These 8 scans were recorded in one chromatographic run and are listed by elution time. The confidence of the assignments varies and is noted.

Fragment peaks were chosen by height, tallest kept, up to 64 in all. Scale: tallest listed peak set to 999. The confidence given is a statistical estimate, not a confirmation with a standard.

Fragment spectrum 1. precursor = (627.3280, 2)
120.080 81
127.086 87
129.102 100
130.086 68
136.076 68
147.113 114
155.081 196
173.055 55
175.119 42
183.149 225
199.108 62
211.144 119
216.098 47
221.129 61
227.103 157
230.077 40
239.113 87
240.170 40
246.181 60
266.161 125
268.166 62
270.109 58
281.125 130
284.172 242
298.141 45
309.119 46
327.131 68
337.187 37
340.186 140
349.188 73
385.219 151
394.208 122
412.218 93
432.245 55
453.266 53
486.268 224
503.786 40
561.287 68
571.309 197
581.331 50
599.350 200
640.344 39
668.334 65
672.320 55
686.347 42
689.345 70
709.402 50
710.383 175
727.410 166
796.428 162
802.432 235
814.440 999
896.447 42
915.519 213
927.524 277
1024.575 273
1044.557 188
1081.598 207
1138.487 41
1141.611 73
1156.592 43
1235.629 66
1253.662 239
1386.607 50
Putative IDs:
#1 GDGPLSQLTTHK, 99%
Calculated monoisotopic mass: 1252.6412 Da
Explained intensity: 60%
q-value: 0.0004
Source protein: Protein FAM154B (g.17427, A0A1B6FNK7)
Termini: one end was not made by the enzyme
What each peak is:
120.080 81 "n/a"
127.086 87 "internal-GP-CO"
129.102 100 "y(1)-H2O"
130.086 68 "y(1)-NH3"
136.076 68 "n/a"
147.113 114 "y(1)"
155.081 196 "internal-GP"
173.055 55 "b(2)"
175.119 42 "n/a"
183.149 225 "internal-PL-CO"
199.108 62 "n/a"
211.144 119 "internal-PL"
216.098 47 "internal-SQ"
221.129 61 "n/a"
227.103 157 "n/a"
230.077 40 "b(3)"
239.113 87 "internal-TH"
240.170 40 "n/a"
246.181 60 "n/a"
266.161 125 "y(2)-H2O"
268.166 62 "internal-GPL"
270.109 58 "internal-DGP"
281.125 130 "n/a"
284.172 242 "y(2)"
298.141 45 "n/a"
309.119 46 "b(4)-H2O"
327.131 68 "b(4)"
337.187 37 "n/a"
340.186 140 "n/a"
349.188 73 "n/a"
385.219 151 "y(3)"
394.208 122 "n/a"
412.218 93 "n/a"
432.245 55 "n/a"
453.266 53 "n/a"
486.268 224 "y(4)"
503.786 40 "y(9)-H2O^2+"
561.287 68 "n/a"
571.309 197 "n/a"
581.331 50 "n/a"
599.350 200 "y(5)"
640.344 39 "n/a"
668.334 65 "n/a"
672.320 55 "n/a"
686.347 42 "n/a"
689.345 70 "n/a"
709.402 50 "y(6)-H2O"
710.383 175 "y(6)-NH3"
727.410 166 "y(6)"
796.428 162 "y(7)-H2O"
802.432 235 "n/a"
814.440 999 "y(7)"
896.447 42 "n/a"
915.519 213 "n/a"
927.524 277 "y(8)"
1024.575 273 "y(9)"
1044.557 188 "n/a"
1081.598 207 "y(10)"
1138.487 41 "n/a"
1141.611 73 "n/a"
1156.592 43 "n/a"
1235.629 66 "n/a"
1253.662 239 "n/a"
1386.607 50 "n/a"

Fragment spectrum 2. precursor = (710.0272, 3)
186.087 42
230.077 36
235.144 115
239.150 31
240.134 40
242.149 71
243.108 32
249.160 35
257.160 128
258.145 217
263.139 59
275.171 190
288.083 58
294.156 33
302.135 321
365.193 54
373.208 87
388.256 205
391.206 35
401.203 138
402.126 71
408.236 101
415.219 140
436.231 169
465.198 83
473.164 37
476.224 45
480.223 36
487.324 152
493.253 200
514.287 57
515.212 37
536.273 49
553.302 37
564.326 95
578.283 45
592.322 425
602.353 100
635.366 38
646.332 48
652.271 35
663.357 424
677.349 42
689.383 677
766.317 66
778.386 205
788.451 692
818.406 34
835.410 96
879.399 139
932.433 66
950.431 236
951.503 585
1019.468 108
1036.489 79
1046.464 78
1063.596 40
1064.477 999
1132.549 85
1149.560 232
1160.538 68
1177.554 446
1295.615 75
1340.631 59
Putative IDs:
#1 ANLHGVAN[Deamidated]GDNLYVSDVIQK, 99%
Calculated monoisotopic mass: 2127.0596 Da
Explained intensity: 87%
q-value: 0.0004
What each peak is:
186.087 42 "b(2)"
230.077 36 "internal-DN"
235.144 115 "internal-YV-CO"
239.150 31 "n/a"
240.134 40 "n/a"
242.149 71 "internal-IQ"
243.108 32 "n/a"
249.160 35 "n/a"
257.160 128 "y(2)-H2O"
258.145 217 "y(2)-NH3"
263.139 59 "internal-YV"
275.171 190 "y(2)"
288.083 58 "internal-N[Deamidated]GD"
294.156 33 "internal-HGV"
302.135 321 "internal-VSD"
365.193 54 "internal-NLH"
373.208 87 "n/a"
388.256 205 "y(3)"
391.206 35 "n/a"
401.203 138 "internal-VSDV"
402.126 71 "internal-N[Deamidated]GDN"
408.236 101 "a(4)"
415.219 140 "internal-SDVI"
436.231 169 "b(4)"
465.198 83 "internal-YVSD"
473.164 37 "n/a"
476.224 45 "b(5)-NH3"
480.223 36 "n/a"
487.324 152 "y(4)"
493.253 200 "b(5)"
514.287 57 "n/a"
515.212 37 "n/a"
536.273 49 "n/a"
553.302 37 "n/a"
564.326 95 "a(6)"
578.283 45 "n/a"
592.322 425 "b(6)"
602.353 100 "y(5)"
635.366 38 "a(7)"
646.332 48 "b(7)-NH3"
652.271 35 "n/a"
663.357 424 "b(7)"
677.349 42 "n/a"
689.383 677 "y(6)"
766.317 66 "n/a"
778.386 205 "b(8)"
788.451 692 "y(7)"
818.406 34 "y(15)^2+"
835.410 96 "b(9)"
879.399 139 "n/a"
932.433 66 "b(10)-H2O"
950.431 236 "b(10)"
951.503 585 "y(8)"
1019.468 108 "n/a"
1036.489 79 "n/a"
1046.464 78 "b(11)-H2O"
1063.596 40 "n/a"
1064.477 999 "b(11)"
1132.549 85 "n/a"
1149.560 232 "a(12)"
1160.538 68 "b(12)-NH3"
1177.554 446 "b(12)"
1295.615 75 "n/a"
1340.631 59 "b(13)"

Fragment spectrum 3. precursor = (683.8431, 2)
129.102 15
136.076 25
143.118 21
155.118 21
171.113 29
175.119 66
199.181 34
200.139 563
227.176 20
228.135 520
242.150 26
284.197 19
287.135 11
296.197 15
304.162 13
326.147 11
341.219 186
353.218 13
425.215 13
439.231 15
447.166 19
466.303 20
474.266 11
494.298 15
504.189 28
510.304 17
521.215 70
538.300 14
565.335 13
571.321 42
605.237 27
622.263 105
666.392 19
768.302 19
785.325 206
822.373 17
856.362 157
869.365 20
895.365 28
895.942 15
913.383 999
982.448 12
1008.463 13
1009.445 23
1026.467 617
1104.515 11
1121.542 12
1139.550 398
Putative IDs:
#1 [Carbamidomethyl]-GLLLGAYTGC[Carbamidomethyl]ER, 55%
What each peak is:
129.102 15 "n/a"
136.076 25 "immonium Y"
143.118 21 "internal-LG-CO"
155.118 21 "n/a"
171.113 29 "internal-LG"
175.119 66 "y(1)"
199.181 34 "internal-LL-CO"
200.139 563 "a(2)"
227.176 20 "internal-LL"
228.135 520 "b(2)"
242.150 26 "internal-LGA"
284.197 19 "internal-LLG"
287.135 11 "y(2)-NH3"
296.197 15 "n/a"
304.162 13 "y(2)"
326.147 11 "n/a"
341.219 186 "b(3)"
353.218 13 "n/a"
425.215 13 "n/a"
439.231 15 "n/a"
447.166 19 "y(3)-NH3"
466.303 20 "n/a"
474.266 11 "n/a"
494.298 15 "n/a"
504.189 28 "y(4)-NH3"
510.304 17 "n/a"
521.215 70 "y(4)"
538.300 14 "n/a"
565.335 13 "n/a"
571.321 42 "n/a"
605.237 27 "y(5)-NH3"
622.263 105 "y(5)"
666.392 19 "n/a"
768.302 19 "y(6)-NH3"
785.325 206 "y(6)"
822.373 17 "n/a"
856.362 157 "y(7)"
869.365 20 "n/a"
895.365 28 "y(8)-H2O"
895.942 15 "n/a"
913.383 999 "y(8)"
982.448 12 "n/a"
1008.463 13 "y(9)-H2O"
1009.445 23 "y(9)-NH3"
1026.467 617 "y(9)"
1104.515 11 "n/a"
1121.542 12 "y(10)-H2O"
1139.550 398 "y(10)"

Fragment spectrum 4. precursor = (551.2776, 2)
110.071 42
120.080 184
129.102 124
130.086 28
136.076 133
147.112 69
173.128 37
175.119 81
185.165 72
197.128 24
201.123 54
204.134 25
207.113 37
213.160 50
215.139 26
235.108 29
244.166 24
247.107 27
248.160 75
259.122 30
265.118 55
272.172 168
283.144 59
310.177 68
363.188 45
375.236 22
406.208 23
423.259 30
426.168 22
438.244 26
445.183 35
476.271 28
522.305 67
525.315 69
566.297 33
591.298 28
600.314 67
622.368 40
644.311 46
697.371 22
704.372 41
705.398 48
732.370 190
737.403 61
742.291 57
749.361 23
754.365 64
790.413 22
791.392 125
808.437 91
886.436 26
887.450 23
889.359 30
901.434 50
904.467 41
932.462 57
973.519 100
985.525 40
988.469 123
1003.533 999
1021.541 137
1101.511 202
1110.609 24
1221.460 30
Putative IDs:
#1 ISFYDIN[Deamidated]TK, 99%
Calculated monoisotopic mass: 1100.5390 Da
Explained intensity: 22%
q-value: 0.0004
What each peak is:
110.071 42 "n/a"
120.080 184 "immonium F"
129.102 124 "y(1)-H2O"
130.086 28 "y(1)-NH3"
136.076 133 "immonium Y"
147.112 69 "y(1)"
173.128 37 "a(2)"
175.119 81 "n/a"
185.165 72 "n/a"
197.128 24 "n/a"
201.123 54 "b(2)"
204.134 25 "n/a"
207.113 37 "n/a"
213.160 50 "n/a"
215.139 26 "n/a"
235.108 29 "n/a"
244.166 24 "n/a"
247.107 27 "n/a"
248.160 75 "y(2)"
259.122 30 "n/a"
265.118 55 "n/a"
272.172 168 "n/a"
283.144 59 "n/a"
310.177 68 "n/a"
363.188 45 "y(3)"
375.236 22 "n/a"
406.208 23 "n/a"
423.259 30 "n/a"
426.168 22 "n/a"
438.244 26 "n/a"
445.183 35 "n/a"
476.271 28 "y(4)"
522.305 67 "n/a"
525.315 69 "n/a"
566.297 33 "n/a"
591.298 28 "y(5)"
600.314 67 "n/a"
622.368 40 "n/a"
644.311 46 "n/a"
697.371 22 "n/a"
704.372 41 "n/a"
705.398 48 "n/a"
732.370 190 "n/a"
737.403 61 "n/a"
742.291 57 "n/a"
749.361 23 "n/a"
754.365 64 "y(6)"
790.413 22 "n/a"
791.392 125 "n/a"
808.437 91 "n/a"
886.436 26 "n/a"
887.450 23 "n/a"
889.359 30 "n/a"
901.434 50 "y(7)"
904.467 41 "n/a"
932.462 57 "n/a"
973.519 100 "n/a"
985.525 40 "n/a"
988.469 123 "y(8)"
1003.533 999 "n/a"
1021.541 137 "n/a"
1101.511 202 "n/a"
1110.609 24 "n/a"
1221.460 30 "n/a"

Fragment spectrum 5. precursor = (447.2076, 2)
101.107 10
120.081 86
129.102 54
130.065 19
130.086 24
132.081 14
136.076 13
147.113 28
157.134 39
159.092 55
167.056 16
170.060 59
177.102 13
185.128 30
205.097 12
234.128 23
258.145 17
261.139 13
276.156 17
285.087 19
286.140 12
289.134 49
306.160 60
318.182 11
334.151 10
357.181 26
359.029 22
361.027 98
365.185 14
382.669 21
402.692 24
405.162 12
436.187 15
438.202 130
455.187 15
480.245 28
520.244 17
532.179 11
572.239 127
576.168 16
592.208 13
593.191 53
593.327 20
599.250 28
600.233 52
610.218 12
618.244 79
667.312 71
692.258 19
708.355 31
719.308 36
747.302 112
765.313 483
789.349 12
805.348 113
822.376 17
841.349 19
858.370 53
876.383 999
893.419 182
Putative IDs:
#1 ALVDYFK + a calcium ion in place of two protons (+37.947 Da) (site open), 90%
Source protein: Cytosol aminopeptidase domain-containing protein (g.27273, A0A1B6GLC1)
What each peak is:
101.107 10 "immonium K"
120.081 86 "immonium F"
129.102 54 "y(1)-H2O"
130.065 19 "n/a"
130.086 24 "y(1)-NH3"
132.081 14 "n/a"
136.076 13 "immonium Y"
147.113 28 "y(1)"
157.134 39 "a(2)"
159.092 55 "n/a"
167.056 16 "n/a"
170.060 59 "n/a"
177.102 13 "n/a"
185.128 30 "b(2)"
205.097 12 "n/a"
234.128 23 "n/a"
258.145 17 "n/a"
261.139 13 "n/a"
276.156 17 "n/a"
285.087 19 "n/a"
286.140 12 "n/a"
289.134 49 "n/a"
306.160 60 "n/a"
318.182 11 "n/a"
334.151 10 "n/a"
357.181 26 "n/a"
359.029 22 "n/a"
361.027 98 "n/a"
365.185 14 "n/a"
382.669 21 "n/a"
402.692 24 "n/a"
405.162 12 "n/a"
436.187 15 "n/a"
438.202 130 "prec-H2O^2+"
455.187 15 "n/a"
480.245 28 "n/a"
520.244 17 "n/a"
532.179 11 "n/a"
572.239 127 "a(5)"
576.168 16 "n/a"
592.208 13 "y(4)-H2O"
593.191 53 "y(4)-NH3"
593.327 20 "n/a"
599.250 28 "n/a"
600.233 52 "b(5)"
610.218 12 "y(4)"
618.244 79 "n/a"
667.312 71 "n/a"
692.258 19 "y(5)-NH3"
708.355 31 "n/a"
719.308 36 "a(6)"
747.302 112 "b(6)"
765.313 483 "n/a"
789.349 12 "n/a"
805.348 113 "y(6)-NH3"
822.376 17 "y(6)"
841.349 19 "n/a"
858.370 53 "n/a"
876.383 999 "n/a"
893.419 182 "n/a"

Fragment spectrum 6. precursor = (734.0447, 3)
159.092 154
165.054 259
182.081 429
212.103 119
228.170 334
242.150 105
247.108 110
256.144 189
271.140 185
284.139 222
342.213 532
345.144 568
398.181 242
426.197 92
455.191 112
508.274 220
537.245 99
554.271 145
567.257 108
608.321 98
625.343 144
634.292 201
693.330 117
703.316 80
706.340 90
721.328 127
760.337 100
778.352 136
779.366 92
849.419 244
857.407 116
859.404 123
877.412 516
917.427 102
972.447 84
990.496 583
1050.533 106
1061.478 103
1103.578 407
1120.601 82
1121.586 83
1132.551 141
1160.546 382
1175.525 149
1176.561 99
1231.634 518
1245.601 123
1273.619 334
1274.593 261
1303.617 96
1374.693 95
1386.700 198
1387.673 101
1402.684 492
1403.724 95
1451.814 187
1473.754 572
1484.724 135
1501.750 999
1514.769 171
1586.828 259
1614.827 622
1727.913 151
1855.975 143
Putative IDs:
#1 VKNPWPNVDAHSGVLLQYY, 99%
Calculated monoisotopic mass: 2199.1113 Da
Explained intensity: 44%
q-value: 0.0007
Termini: one end was not made by the enzyme
What each peak is:
159.092 154 "immonium W"
165.054 259 "n/a"
182.081 429 "y(1)"
212.103 119 "n/a"
228.170 334 "b(2)"
242.150 105 "n/a"
247.108 110 "n/a"
256.144 189 "n/a"
271.140 185 "n/a"
284.139 222 "n/a"
342.213 532 "b(3)"
345.144 568 "y(2)"
398.181 242 "internal-NPW"
426.197 92 "internal-PNVD"
455.191 112 "y(3)-H2O"
508.274 220 "n/a"
537.245 99 "n/a"
554.271 145 "n/a"
567.257 108 "n/a"
608.321 98 "b(5)-NH3"
625.343 144 "b(5)"
634.292 201 "internal-PNVDAH"
693.330 117 "b(13)-NH3^2+"
703.316 80 "n/a"
706.340 90 "n/a"
721.328 127 "n/a"
760.337 100 "n/a"
778.352 136 "n/a"
779.366 92 "n/a"
849.419 244 "n/a"
857.407 116 "n/a"
859.404 123 "n/a"
877.412 516 "n/a"
917.427 102 "n/a"
972.447 84 "n/a"
990.496 583 "n/a"
1050.533 106 "b(9)"
1061.478 103 "n/a"
1103.578 407 "n/a"
1120.601 82 "n/a"
1121.586 83 "n/a"
1132.551 141 "n/a"
1160.546 382 "n/a"
1175.525 149 "n/a"
1176.561 99 "n/a"
1231.634 518 "n/a"
1245.601 123 "n/a"
1273.619 334 "n/a"
1274.593 261 "n/a"
1303.617 96 "n/a"
1374.693 95 "a(13)"
1386.700 198 "n/a"
1387.673 101 "n/a"
1402.684 492 "b(13)"
1403.724 95 "n/a"
1451.814 187 "n/a"
1473.754 572 "a(14)"
1484.724 135 "b(14)-NH3"
1501.750 999 "b(14)"
1514.769 171 "n/a"
1586.828 259 "n/a"
1614.827 622 "b(15)"
1727.913 151 "b(16)"
1855.975 143 "b(17)"

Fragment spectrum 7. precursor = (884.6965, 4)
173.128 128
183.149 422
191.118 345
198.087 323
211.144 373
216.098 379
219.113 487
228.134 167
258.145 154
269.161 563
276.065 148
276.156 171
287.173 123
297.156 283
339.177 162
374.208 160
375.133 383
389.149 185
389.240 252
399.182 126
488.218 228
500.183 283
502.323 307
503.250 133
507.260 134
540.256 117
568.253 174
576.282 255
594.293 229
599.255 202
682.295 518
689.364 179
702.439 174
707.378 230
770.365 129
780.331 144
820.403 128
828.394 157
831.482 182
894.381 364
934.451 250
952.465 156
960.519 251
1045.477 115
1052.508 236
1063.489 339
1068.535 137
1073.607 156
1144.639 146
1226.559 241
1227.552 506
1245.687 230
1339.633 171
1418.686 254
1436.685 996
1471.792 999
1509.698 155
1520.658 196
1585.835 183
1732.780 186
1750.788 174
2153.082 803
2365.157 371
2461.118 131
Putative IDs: unknown

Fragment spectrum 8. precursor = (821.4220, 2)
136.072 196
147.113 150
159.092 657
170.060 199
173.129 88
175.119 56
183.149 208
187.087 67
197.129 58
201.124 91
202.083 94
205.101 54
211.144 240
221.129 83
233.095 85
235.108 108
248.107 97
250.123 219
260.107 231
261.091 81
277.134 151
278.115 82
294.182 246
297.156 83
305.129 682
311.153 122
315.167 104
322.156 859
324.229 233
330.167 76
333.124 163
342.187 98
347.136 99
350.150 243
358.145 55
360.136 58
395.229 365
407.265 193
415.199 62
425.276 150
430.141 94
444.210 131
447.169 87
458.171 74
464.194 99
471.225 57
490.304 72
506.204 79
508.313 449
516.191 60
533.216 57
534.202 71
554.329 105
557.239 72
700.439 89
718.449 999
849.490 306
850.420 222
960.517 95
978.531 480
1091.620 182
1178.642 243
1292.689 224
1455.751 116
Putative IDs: none found

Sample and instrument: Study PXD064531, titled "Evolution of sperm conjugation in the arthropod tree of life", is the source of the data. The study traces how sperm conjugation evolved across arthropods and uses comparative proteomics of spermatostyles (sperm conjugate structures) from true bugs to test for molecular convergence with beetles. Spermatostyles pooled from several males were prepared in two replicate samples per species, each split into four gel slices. Conditions of this sample: organism: Cuerna striata; material: spermatostyles (pooled from several males); extract: SDS-PAGE gel slice, in-gel tryptic digest; fraction: gel slice 3. Protease used: trypsin. Source instrument: Orbitrap Fusion Lumos.